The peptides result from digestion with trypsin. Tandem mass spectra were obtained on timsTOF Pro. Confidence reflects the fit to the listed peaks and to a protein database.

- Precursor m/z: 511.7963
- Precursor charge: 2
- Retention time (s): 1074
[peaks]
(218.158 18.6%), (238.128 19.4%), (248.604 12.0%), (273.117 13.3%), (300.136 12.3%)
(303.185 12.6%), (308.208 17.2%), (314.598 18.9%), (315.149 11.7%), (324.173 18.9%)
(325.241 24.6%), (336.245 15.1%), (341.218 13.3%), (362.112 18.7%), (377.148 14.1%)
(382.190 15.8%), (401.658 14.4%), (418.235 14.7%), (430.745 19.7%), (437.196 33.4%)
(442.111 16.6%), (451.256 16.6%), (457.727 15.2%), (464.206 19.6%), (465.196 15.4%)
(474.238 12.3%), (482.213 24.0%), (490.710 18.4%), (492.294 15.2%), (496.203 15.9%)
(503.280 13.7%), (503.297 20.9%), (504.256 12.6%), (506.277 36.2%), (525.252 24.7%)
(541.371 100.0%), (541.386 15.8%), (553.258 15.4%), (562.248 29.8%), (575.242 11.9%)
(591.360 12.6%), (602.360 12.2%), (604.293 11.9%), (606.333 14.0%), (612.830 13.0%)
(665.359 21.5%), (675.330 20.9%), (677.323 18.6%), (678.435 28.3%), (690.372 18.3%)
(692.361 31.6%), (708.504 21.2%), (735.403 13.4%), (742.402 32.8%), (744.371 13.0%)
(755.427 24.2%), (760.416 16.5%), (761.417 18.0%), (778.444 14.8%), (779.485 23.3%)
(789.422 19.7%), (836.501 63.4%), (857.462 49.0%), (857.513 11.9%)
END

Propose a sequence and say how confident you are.
1. WGTHPLLAK | confident

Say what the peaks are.
541.371  y5
836.501  y8
692.361  b6
678.435  y6
482.213  b4
779.485  y7
464.206  b4-H2O
503.280  precursor-NH3++

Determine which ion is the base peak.
m/z 541.371 is y5: the last 5 residues (PLLAK), charge 1+.

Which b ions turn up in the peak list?
b4 and b6.

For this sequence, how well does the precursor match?
From the calculated m/z, 511.7927, an error of +7.0 ppm follows.

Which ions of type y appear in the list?
y5, y6, y7 and y8.